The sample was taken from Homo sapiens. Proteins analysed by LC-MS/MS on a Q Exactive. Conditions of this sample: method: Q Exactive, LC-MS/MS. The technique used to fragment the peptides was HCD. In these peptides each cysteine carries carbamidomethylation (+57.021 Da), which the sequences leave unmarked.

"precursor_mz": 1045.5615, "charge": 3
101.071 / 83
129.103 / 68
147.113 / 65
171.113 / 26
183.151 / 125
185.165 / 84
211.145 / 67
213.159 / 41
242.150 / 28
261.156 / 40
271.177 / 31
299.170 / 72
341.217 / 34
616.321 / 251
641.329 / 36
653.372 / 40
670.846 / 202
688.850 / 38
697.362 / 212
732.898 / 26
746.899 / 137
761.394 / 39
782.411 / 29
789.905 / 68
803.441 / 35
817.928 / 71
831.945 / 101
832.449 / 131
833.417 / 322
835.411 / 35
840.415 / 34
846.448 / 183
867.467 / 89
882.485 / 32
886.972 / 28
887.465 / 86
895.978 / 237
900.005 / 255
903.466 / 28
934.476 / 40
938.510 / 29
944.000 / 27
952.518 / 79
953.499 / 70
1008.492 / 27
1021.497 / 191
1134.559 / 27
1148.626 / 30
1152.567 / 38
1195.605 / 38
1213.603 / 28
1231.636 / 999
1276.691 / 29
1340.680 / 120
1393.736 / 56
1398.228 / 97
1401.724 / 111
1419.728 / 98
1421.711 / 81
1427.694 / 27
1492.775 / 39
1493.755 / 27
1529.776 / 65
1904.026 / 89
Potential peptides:
- VLQGGEGQAPTRQAVLGAGLPISTPCTTINK: 99%
Molecular formula: C134H228N40O44S; Theoretical neutral mass: 3133.6554 Da; Precursor mass error: +2.3 ppm; Explained intensity: 71%; Bonds covered: 16 of 30; Protein's organism: Homo sapiens; Residues the ladder does not order: V1-L2, G4-G7, Q8-A9, P10-A14, P21-I22, P25-I29
Fragment ions:
- imm(Q), 101.071
- y1-H2O, 129.103
- y1, 147.113
- int. AV, 171.113
- int. LP-CO, 183.151
- a2, 185.165
- int. LP, 211.145
- b2, 213.159
- int. LQ, 242.150
- y2, 261.156
- int. LQG, 299.170
- b3, 341.217
- y11^2, 616.321
- b7, 641.329
- int. PTRQAV, 653.372
- b14-NH3^2, 688.850
- b14^2, 697.362
- b15^2, 746.899
- b16^2, 803.441
- b17^2, 831.945
- b17^2 isotope, 832.449
- y7, 833.417
- b9, 840.415
- b18^2, 867.467
- b19-H2O^2, 886.972
- b19-NH3^2, 887.465
- b19^2, 895.978
- y8, 934.476
- b20-NH3^2, 944.000
- b20^2, 952.518
- y9, 1021.497
- y11-H2O, 1213.603
- y11, 1231.636
- b14, 1393.736
- y13, 1401.724
- b15, 1492.775
- y15, 1529.776
- b20, 1904.026